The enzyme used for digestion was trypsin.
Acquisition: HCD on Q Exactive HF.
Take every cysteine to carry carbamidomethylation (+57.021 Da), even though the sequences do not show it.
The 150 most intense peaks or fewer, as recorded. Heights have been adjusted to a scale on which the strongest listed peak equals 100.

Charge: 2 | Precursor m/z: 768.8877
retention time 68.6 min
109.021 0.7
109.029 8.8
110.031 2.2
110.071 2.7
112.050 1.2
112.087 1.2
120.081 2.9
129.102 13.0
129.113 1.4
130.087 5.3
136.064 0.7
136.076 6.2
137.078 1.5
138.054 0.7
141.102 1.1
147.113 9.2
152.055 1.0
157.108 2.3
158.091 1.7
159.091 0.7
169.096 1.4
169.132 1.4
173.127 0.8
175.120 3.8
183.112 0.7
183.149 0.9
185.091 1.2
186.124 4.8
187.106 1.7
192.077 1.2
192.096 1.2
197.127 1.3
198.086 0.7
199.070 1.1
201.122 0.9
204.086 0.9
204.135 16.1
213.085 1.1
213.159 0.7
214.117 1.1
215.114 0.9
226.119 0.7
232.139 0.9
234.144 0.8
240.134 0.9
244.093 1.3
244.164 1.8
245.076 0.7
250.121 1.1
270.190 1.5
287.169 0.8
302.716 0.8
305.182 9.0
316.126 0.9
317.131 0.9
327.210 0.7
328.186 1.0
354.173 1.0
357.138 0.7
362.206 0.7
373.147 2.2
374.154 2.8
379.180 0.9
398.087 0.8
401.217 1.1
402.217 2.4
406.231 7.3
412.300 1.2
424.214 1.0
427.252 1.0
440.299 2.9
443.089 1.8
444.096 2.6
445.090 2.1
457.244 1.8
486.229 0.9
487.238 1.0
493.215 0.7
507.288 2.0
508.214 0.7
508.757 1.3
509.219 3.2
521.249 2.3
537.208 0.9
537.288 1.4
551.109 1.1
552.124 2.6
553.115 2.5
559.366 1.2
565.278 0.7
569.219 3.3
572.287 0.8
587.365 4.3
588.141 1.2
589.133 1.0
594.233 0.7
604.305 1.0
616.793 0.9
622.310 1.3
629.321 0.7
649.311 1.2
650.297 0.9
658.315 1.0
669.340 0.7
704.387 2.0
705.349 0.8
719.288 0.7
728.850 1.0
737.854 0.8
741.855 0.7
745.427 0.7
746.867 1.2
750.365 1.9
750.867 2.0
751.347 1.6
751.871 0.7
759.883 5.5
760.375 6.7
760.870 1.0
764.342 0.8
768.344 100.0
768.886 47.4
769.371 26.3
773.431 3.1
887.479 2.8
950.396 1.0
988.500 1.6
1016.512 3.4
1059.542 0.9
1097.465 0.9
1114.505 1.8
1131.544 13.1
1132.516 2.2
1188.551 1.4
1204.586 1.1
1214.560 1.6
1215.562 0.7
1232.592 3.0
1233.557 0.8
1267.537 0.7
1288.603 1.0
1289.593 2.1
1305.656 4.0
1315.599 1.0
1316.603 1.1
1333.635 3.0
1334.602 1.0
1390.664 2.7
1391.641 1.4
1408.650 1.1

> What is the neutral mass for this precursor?
By the relation M = (m/z − 1.00728) × 2, M is 1535.761 Da.

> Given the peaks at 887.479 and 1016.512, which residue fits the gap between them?
The step is 129.033; glutamate (E) has residue mass 129.043 and matches it.

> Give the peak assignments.
| m/z | ion |
|---|---|
| 147.113 | y1+ +K |
| 204.135 | y2+ +G |
| 305.182 | y3+ +T |
| 406.231 | y4+ +T |
| 521.249 | y5+ +D |
| 650.297 | y6+ +E |
| 764.342 | y7+ +N |
| 950.396 | y9+ +GE |
| 1097.465 | y10+ +F |
| 270.190 | b2+ +RI |
| 327.210 | b3+ +G |
| 440.299 | b4+ +L |
| 587.365 | b5+ +F |
| 773.431 | b7+ +GE |
| 887.479 | b8+ +N |
| 1016.512 | b9+ +E |
| 508.757 | b9++ |
| 1131.544 | b10+ +D |
| 1232.592 | b11+ +T |
| 616.793 | b11++ |
| 1333.635 | b12+ +T |
| 1390.664 | b13+ +G |
| 129.102 | y1-H2O+ |
| 130.087 | y1-NH3+ |
| 186.124 | y2-H2O+ |
| 187.106 | y2-NH3+ |
| 287.169 | y3-H2O+ |
| 374.154 | y7-NH3++ |
| 1114.505 | b10-NH3+ |
| 1214.560 | b11-H2O+ |
| 1316.603 | b12-NH3+ |
| 658.315 | b12-H2O++ |
| 129.113 | a1+ |
| 412.300 | a4+ |
| 759.883 | prec-H2O++ |
| 760.375 | prec-NH3++ |
| 768.886 | prec++ |
| 244.093 | internal-EN |
| 245.076 | internal-ED |
| 112.087 | immonium R-NH3 |
| 120.081 | immonium F |
| 1215.562 | b11-H2O+ 13C |

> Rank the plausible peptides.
{"RIGLFGENEDTTGK": "firm, 99%"}

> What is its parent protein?
Calcium-transporting ATPase (sca-1, G5EEK8, Caenorhabditis elegans), residues 639 to 652.